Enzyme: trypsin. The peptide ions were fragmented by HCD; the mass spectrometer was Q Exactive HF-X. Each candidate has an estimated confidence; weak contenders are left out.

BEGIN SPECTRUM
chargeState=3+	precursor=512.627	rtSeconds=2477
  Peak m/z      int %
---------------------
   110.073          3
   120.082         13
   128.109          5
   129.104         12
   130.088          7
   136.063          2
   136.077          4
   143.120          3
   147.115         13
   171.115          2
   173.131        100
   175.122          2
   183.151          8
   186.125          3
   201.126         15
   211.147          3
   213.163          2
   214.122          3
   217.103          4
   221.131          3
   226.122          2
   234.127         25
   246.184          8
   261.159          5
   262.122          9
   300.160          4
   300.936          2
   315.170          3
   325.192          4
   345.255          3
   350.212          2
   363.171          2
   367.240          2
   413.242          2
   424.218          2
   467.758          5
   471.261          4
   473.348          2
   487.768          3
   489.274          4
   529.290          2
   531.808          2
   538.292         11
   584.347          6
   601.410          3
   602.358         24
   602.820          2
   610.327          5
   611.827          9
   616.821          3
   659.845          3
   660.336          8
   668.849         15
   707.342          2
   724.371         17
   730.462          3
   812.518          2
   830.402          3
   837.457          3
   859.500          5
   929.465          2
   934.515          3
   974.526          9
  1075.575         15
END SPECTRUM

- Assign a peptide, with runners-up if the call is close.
  - KTSATLPINVSYNK, 99%

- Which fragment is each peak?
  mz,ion
602.358,b6
724.371,y6
147.115,y1
129.104,y1-H2O
130.088,y1-NH3
584.347,b6-H2O
261.159,y2
610.327,y5
467.758,y8(2+)
489.274,b5
471.261,b5-H2O
325.192,internal PIN
136.077,immonium Y
300.160,b3-NH3
934.515,y8
837.457,y7
350.212,b7(2+)
707.342,y6-NH3

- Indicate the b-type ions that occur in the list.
  b5, b6 and b7.

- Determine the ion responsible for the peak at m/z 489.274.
  m/z 489.274 is labelled b5, which refers to the first 5 residues (KTSAT), charge 1+.